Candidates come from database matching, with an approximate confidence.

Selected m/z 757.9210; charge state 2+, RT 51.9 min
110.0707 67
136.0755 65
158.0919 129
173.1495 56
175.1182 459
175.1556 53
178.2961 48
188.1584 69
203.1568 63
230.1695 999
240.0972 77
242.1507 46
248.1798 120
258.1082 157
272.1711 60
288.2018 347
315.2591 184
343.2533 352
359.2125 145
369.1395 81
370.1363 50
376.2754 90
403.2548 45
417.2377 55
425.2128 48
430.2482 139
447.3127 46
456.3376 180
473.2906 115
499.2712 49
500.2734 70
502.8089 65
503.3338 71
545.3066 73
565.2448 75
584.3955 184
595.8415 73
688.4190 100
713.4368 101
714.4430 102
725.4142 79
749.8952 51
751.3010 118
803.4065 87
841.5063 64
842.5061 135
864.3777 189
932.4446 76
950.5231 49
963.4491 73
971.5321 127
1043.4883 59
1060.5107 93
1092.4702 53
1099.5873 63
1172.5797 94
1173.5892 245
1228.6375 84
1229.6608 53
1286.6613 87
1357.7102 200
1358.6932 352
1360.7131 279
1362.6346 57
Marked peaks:
* 175.1182 = y(1) +R
* 288.2018 = y(2) +L
* 545.3066 = y(4) +QE
* 1172.5797 = y(9)
* 343.2533 = b(1) +(tmt)-L
* 456.3376 = b(2) +L
* 584.3955 = b(3) +Q
* 713.4368 = b(4) +E
* 158.0919 = y(1)-NH3
* 315.2591 = a(1)
* 230.1695 = intact tag
Matches:
#1 (tmt)-LLQEQEQELR: confident, 99%
Monoisotopic mass: 1513.8303 Da
Explained intensity: 38%
Bond coverage: 7 of 9
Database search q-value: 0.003
Source protein: Protein regulator of cytokinesis 1 (Prc1, Q99K43)
Position in protein: 123-132
Taxon: Mus musculus
Residues whose order the peaks leave open: Q5-E6, Q7-E8

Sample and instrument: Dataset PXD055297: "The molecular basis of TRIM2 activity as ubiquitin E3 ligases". The study's record names Homo sapiens and Mus musculus. Experimental condition: method: TMT isobaric labelling, high pH reversed-phase fractionation, nanoLC-MS/MS DDA; fraction: fraction 7. The peptides come from proteins digested with trypsin. Fragmented using HCD.